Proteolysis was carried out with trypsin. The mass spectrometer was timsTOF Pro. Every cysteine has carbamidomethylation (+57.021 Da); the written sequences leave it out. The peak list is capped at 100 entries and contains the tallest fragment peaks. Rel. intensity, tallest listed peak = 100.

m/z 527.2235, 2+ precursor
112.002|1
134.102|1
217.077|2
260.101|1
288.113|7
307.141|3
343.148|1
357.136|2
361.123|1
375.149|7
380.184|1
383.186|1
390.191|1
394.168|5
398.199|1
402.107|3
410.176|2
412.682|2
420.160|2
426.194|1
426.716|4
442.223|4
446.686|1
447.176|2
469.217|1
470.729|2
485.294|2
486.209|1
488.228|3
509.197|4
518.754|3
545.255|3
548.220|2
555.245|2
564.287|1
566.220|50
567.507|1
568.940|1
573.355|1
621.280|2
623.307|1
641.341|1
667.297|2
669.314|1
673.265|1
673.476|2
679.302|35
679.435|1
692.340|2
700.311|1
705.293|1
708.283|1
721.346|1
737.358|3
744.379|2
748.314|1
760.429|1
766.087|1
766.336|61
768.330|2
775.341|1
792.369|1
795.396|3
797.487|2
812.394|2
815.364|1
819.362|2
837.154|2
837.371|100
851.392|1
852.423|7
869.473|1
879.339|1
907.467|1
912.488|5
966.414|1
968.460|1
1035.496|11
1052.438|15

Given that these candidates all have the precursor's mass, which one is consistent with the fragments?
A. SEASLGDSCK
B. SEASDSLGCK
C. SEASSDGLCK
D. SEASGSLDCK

Candidate A. b and y ions that find a matching peak: 11 for A, 7 for B, 6 for C and 6 for D.

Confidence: 0.99
What each peak is: y2 307.141, y3 394.168, y4 509.197, y5 566.220, y6 679.302, y7 766.336, y8 837.371, y9 966.414, b2 217.077, b3 288.113, b4 375.149, b5 488.228, b6 545.255, y8-H2O 819.362, b4-H2O 357.136